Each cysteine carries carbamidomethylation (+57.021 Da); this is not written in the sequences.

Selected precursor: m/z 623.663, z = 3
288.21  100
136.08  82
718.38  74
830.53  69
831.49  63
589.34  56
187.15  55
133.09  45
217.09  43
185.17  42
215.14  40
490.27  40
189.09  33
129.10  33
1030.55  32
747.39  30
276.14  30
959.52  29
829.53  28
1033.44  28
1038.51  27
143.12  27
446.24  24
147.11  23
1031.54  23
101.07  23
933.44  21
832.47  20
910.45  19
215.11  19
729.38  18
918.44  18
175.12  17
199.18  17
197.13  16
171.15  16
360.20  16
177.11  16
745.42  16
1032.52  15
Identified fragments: 101.07 imm. Q, 136.08 imm. Y, 175.12 y1, 288.21 y2, 490.27 y4, 589.34 y5, 718.38 y6, 729.38 b6-H2O, 747.39 b6, 910.45 b7, 959.52 y8, 1038.51 b8
Leading candidate: KFNQQTYQIEVSDIR
How sure: high
Molecular formula: C82H129N23O27; Calculated monoisotopic mass: 1867.9428 Da; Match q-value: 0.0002; From protein: Aminotransferase (CKN69_07995, A0A7Z8G448); Species: Carnobacterium divergens; Measured neutral mass: 1867.967 Da; Order not shown by the fragments: K1-T6, S12-D13

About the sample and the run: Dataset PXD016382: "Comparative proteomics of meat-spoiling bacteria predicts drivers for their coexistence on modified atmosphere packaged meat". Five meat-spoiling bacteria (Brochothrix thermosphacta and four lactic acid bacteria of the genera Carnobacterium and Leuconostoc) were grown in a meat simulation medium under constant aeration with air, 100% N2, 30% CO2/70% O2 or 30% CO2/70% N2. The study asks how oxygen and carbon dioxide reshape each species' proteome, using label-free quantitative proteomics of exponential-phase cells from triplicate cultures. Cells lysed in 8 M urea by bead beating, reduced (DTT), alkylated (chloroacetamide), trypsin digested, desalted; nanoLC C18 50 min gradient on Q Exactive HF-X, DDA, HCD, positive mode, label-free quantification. Sample conditions: material: bacterial cells; medium: meat simulation medium; time: exponential growth phase. Digestion protease: trypsin. The spectra come from Q Exactive HF-X, and fragmentation was by HCD.